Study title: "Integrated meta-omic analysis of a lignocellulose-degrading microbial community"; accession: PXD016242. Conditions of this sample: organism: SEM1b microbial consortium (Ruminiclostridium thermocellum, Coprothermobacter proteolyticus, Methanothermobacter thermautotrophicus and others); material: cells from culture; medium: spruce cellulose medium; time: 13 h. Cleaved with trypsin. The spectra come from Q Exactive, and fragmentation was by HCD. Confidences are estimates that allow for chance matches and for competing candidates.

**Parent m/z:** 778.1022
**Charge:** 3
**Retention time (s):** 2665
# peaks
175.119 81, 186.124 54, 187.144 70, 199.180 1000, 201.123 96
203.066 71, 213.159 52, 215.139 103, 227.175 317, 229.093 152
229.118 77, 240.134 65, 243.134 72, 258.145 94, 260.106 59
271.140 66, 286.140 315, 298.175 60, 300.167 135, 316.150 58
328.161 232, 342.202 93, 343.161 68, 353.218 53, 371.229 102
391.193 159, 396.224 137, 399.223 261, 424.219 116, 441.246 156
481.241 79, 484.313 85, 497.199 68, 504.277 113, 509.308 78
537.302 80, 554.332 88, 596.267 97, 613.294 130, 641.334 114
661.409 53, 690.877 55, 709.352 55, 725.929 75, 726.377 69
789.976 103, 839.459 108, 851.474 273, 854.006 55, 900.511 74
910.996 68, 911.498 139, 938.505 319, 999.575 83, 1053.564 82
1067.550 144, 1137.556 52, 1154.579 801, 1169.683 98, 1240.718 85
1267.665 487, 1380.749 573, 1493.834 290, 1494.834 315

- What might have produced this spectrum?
  - IIDGIGGNVILISESPIHLSER 99%

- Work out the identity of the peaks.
  199.180 a2, 1154.579 y10, 1380.749 y12, 1267.665 y11, 938.505 y8, 227.175 b2, 286.140 int(IDG), 1494.834 y13 isotope, 1493.834 y13, 851.474 y7, 399.223 b4, 328.161 int(GGNV), 391.193 y3, 229.093 int(GGN), 1067.550 y9, 911.498 y17(2+) isotope, 641.334 y5, 504.277 y4, 839.459 b9, 371.229 a4, 201.123 int(IS), 342.202 b3, 1053.564 y20(2+), 175.119 y1, 229.118 int(ID), 343.161 int(DGIG), 910.996 y17(2+), 271.140 int(GNV), 298.175 int(SPI), 690.877 y12(2+), 213.159 int(VI), 1137.556 y10-17

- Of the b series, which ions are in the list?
  b2, b3, b4 and b9.

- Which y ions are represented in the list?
  y1, y3, y4, y5, y7, y8, y9, y10, y11, y12, y13, y17 and y20.

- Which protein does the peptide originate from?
  Uncharacterized protein (COPRO5265_0817, B5Y8Q9, Coprothermobacter proteolyticus), residues 81 to 102.